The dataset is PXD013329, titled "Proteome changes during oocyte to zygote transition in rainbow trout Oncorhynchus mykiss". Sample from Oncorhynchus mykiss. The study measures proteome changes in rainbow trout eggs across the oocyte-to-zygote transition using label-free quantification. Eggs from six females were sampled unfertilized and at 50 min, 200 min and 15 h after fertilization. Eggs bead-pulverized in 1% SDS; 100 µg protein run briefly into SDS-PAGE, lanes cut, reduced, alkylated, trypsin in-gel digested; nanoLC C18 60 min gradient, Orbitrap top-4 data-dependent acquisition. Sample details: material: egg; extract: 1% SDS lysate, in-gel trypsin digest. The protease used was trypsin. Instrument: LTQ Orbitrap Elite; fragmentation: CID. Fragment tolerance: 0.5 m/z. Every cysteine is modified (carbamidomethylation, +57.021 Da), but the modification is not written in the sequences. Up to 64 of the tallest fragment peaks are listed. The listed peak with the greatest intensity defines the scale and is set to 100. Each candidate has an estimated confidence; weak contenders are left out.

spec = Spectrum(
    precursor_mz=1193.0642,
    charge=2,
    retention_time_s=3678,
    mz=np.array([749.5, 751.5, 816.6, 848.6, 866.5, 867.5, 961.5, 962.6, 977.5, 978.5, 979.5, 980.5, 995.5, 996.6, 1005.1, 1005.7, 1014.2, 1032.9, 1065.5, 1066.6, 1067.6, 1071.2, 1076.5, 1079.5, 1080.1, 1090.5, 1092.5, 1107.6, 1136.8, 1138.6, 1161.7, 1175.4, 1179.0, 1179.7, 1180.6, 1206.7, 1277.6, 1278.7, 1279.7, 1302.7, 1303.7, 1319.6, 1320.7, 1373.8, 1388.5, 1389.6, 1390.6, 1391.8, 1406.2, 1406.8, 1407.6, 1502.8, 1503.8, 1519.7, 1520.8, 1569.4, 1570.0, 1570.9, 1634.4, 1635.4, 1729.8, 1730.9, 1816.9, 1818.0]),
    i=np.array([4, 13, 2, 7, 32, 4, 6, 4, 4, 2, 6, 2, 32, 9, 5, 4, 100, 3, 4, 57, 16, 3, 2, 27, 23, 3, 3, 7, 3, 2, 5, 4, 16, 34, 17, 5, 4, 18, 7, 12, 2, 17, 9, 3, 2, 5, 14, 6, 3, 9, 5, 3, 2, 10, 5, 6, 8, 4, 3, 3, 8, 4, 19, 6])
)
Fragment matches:
ion	m/z
y6	751.5
b7	816.6
y7	866.5
y7 isotope	867.5
b8-H2O	961.5
y8-H2O	977.5
b8	979.5
b8 isotope	980.5
y8	995.5
y8 isotope	996.6
y17 2+	1014.2
y9	1066.6
y9 isotope	1067.6
a9 or y18 2+	1079.5
b9-NH3	1090.5
b9	1107.6
y10	1179.7
y10 isotope	1180.6
b10	1206.7
y11	1278.7
y11 isotope	1279.7
b11-NH3	1302.7
b11-NH3 isotope	1303.7
b11	1319.6
b11 isotope	1320.7
b12-NH3	1373.8
y12-NH3	1389.6
y12	1406.8
y12 isotope	1407.6
b13-NH3	1502.8
b13-NH3 isotope	1503.8
b13	1519.7
b13 isotope	1520.8
y13	1570.0
y13 isotope	1570.9
y14	1729.8
y14 isotope	1730.9
y15	1816.9
y15 isotope	1818.0
Sequence: INMPLSCYQVLAQ(deam)DCTTELK
Assignment confidence: firm, 98%
Next best: none close
Modifications: deamidation on Q13 | Calculated mass: 2384.1062 Da | Explained intensity: 80% | Precursor neutral mass: 2384.114 Da